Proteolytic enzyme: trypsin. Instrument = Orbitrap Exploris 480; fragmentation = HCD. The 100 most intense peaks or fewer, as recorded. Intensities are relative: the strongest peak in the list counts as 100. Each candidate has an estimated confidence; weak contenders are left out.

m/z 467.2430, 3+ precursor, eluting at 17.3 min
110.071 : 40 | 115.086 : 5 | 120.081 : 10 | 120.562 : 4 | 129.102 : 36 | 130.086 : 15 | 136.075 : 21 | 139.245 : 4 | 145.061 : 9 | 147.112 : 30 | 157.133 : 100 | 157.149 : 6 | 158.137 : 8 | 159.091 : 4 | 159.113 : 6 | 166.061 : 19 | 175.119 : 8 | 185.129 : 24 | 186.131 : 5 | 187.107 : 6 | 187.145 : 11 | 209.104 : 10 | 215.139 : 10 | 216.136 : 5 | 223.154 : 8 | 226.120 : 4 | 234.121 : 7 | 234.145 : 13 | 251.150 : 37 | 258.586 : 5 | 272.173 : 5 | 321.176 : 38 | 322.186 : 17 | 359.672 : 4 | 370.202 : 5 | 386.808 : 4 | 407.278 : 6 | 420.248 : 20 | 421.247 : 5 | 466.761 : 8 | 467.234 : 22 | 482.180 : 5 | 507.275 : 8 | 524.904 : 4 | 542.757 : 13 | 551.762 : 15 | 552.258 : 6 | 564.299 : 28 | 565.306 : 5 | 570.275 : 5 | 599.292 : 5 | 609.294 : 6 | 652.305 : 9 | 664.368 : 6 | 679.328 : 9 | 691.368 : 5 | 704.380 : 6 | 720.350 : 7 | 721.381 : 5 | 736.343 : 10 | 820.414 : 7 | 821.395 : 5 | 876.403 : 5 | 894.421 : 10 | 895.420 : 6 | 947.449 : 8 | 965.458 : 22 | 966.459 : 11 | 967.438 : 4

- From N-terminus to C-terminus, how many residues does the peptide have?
  Residues: 15.

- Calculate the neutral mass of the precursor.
  1398.707 Da [(m/z − 1.00728) × 3].

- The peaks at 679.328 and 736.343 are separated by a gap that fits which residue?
  The spacing of 57.015 matches glycine (G), whose residue mass is 57.021.

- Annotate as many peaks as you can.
  110.07: immonium H, 129.10: y1-H2O+, 130.09: y1-NH3+, 145.06: internal GS, 147.11: y1+, 157.13: a2+, 158.14: a2+ 13C, 159.11: internal SV-CO, 185.13: b2+, 186.13: b2+ 13C, 187.11: internal SV, 209.10: internal HA, 216.14: y2-H2O+, 223.15: internal IH-CO, 234.15: y2+, 251.15: internal IH, 321.18: y3+, 322.19: internal IHA, 359.67: y8-H2O++, 420.25: y4+, 421.25: y4+ 13C, 507.28: y5+, 542.76: y12-H2O++, 551.76: y12++, 552.26: y12++ 13C, 564.30: y6+, 565.31: y6+ 13C, 599.29: y13-H2O++, 664.37: b7+, 679.33: y7+, 736.34: y8+, 876.40: y10-H2O+, 894.42: y10+, 895.42: y10+ 13C, 947.45: y11-H2O+, 965.46: y11+, 966.46: y11+ 13C

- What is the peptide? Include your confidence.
  * AIIHAGTGN(deam)GSVSSK, probability 98%

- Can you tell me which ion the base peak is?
  m/z 157.133 is assigned as a2+, that is, the first 2 residues (AI), charge 1+, minus CO.

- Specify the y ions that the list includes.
  y1, y2, y3, y4, y5, y6, y7, y8, y10, y11 and y12.

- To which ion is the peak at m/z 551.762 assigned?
  What appears at m/z 551.762 is y12++, namely the last 12 residues (HAGTGNGSVSSK), charge 2+.